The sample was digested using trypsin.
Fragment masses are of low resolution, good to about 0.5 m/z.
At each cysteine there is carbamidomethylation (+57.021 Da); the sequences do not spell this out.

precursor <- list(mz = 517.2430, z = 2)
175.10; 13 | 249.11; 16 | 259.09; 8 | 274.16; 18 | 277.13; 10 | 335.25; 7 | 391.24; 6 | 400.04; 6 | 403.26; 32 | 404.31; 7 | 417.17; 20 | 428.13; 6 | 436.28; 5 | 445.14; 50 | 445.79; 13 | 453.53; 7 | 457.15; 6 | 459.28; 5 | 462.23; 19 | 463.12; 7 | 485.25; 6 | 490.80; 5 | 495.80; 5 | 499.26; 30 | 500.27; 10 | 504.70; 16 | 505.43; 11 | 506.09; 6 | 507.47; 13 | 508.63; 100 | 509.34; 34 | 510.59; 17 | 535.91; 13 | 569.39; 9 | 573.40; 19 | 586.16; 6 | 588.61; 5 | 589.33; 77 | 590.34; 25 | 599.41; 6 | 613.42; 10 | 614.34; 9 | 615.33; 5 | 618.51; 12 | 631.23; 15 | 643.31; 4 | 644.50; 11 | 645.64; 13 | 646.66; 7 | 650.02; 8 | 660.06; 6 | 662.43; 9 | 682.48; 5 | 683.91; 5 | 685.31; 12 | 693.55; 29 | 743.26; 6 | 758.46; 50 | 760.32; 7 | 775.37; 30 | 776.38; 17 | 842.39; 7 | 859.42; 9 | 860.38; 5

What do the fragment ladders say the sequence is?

The precursor sits at m/z 517.2430 with charge 2+, so the neutral mass is 1032.471 Da.

y ladder (C-terminus first), start = water + proton (19.018):
y1 175.10: +156.08 = R
y2 274.16: +99.06 = V
y3 403.26: +129.10 = E
y4 589.33: +186.07 = W
y5 775.37: +186.04 = W
MH+ minus the last y ion: 258.11 = tentatively E + E

b ions in order from the N-terminus, measured from a proton (1.007):
b(n) 259.09: +258.08 = tentatively E + E
b(n) 445.14: +186.05 = W
b(n) 631.23: +186.09 = W
b(n) 760.32: +129.09 = E
b(n) 859.42: +99.10 = V
The whole peptide (MH+ - H2O) lies 156.05 above the last b ion, matching R

Combined: {258.08}WWEVR. These steps give only the mass of each gap.

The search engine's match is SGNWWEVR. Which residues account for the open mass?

258.08 Da is SGN, whose residues add up to 258.096.
Calculated mass 1032.478 Da; observed 1032.471 Da.

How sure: very strong
Annotated peaks: 508.63 is prec-H2O²⁺; 589.33 is y4; 445.14 is b4; 403.26 is y3; 775.37 is y5; 590.34 is y4 13C; 417.17 is a4; 274.16 is y2; 776.38 is y5 13C; 631.23 is b5; 175.10 is y1; 859.42 is b7; 259.09 is b3; 842.39 is b7-NH3; 760.32 is b6; 404.31 is y3 13C; 743.26 is b6-NH3; 428.13 is b4-NH3; 860.38 is b7 13C